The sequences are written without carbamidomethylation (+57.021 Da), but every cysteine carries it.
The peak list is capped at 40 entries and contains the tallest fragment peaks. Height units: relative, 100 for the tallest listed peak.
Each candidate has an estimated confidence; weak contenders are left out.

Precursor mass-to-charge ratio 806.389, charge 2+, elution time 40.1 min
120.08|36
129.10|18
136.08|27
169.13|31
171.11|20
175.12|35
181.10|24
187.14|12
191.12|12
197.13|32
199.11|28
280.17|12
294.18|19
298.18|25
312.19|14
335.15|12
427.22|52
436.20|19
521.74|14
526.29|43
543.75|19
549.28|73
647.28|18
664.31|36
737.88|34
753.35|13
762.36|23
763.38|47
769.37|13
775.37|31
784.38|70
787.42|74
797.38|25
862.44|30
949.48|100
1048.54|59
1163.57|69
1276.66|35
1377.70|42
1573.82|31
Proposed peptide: unidentified
Neutral mass: 1610.763 Da

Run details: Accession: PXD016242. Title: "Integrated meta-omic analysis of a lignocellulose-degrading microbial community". Experimental condition: organism: SEM1b microbial consortium (Ruminiclostridium thermocellum, Coprothermobacter proteolyticus, Methanothermobacter thermautotrophicus and others); material: cells from culture; medium: spruce cellulose medium; time: 13 h. Cleaved with trypsin. The instrument in this experiment was Q Exactive; ions were fragmented by HCD.